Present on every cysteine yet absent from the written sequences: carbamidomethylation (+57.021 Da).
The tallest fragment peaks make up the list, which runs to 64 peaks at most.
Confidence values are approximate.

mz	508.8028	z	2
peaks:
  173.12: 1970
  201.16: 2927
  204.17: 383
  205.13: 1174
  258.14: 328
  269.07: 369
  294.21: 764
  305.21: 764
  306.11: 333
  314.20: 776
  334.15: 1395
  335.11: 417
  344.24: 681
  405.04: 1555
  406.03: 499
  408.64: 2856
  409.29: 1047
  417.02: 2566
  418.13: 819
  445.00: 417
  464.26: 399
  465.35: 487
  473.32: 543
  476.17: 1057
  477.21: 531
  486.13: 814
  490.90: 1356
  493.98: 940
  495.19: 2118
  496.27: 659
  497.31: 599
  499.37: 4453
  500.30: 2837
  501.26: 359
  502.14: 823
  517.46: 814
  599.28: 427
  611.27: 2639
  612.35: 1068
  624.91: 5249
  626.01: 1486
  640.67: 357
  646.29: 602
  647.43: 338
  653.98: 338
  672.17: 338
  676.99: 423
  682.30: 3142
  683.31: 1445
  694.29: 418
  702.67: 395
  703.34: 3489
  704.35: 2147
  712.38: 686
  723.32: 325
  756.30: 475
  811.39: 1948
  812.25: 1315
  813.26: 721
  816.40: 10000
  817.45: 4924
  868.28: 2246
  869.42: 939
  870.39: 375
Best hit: LSEIGVLTGK
Assignment confidence: confident
Other possibilities: none close
Modified residues: none
Error: -0.3 ppm
Intensity explained: 27%
Bond coverage: 6 of 9
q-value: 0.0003
Taxon: Ceratopteris richardii
Neutral mass: 1015.591 Da
Residues whose order the peaks leave open: L1-S2, I4-G5, G9-K10
Peak annotations: 816.40 = y8; 817.45 = y8 isotope; 201.16 = b2; 173.12 = a2; 517.46 = y5; 305.21 = y3; 712.38 = b7; 344.24 = y7^2+; 599.28 = b6; 694.29 = b7-18; 204.17 = y2

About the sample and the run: Species: Ceratopteris richardii. Proteolytic enzyme: trypsin. Note that the instrument was Orbitrap Fusion. Fragment masses are of low resolution, good to about 0.5 m/z.